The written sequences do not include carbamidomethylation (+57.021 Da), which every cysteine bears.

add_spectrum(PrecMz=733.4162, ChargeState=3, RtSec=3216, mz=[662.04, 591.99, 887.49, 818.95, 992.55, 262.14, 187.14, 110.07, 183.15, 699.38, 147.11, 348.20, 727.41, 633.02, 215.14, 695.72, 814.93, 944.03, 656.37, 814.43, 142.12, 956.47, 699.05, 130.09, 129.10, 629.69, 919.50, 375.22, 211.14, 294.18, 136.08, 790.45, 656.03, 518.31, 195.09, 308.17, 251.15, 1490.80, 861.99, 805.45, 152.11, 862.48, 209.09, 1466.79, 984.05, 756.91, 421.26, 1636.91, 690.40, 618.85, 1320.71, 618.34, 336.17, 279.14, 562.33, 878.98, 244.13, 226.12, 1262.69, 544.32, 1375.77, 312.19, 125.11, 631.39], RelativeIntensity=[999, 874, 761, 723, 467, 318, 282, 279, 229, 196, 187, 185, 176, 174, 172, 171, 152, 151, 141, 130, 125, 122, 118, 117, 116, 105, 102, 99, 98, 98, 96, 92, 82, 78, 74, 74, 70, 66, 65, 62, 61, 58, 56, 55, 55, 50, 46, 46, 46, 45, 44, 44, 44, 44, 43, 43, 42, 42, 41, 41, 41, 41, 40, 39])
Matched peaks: y1 (147.11) | y2 (262.14) | y3 (375.22) | y8 (956.47) | y12 (1466.79) | y13^2+ (790.45) | y14 (1636.91) | y14^2+ (818.95) | y15^2+ (887.49) | y16^2+ (944.03) | y16^3+ (629.69) | y17^2+ (992.55) | y17^3+ (662.04) | y18^3+ (695.72) | b2 (215.14) | b3 (312.19) | b5 (562.33) | y1-H2O (129.10) | y1-NH3 (130.09) | y2-H2O (244.13) | y15-NH3^2+ (878.98) | b3-H2O (294.18) | b5-H2O (544.32) | a2 (187.14) | p-H2O^3+ (727.41) | int(PL-CO) (183.15) | int(HG) (195.09) | int(PL) (211.14) | int(LH) (251.15) | int(LHG) (308.17) | int(PLH) (348.20) | int(LHGI) (421.26) | int(PLHGI) (518.31) | int(PLHGIL) (631.39) | imm. H (110.07) | imm. Y (136.08)
Interpretation: LTPLHGILQLRPSFSYLDK (99%)
Modifications: none; Chemical formula: C103H164N26O27; Share of listed intensity explained: 69%; Bond coverage: 11 of 18; Source protein: DNA-directed RNA polymerase III subunit RPC5 (POLR3E, Q9NVU0); Position in protein: 126-144; Precursor neutral mass: 2197.227 Da

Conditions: Taxon: Homo sapiens. The fragments were produced by HCD.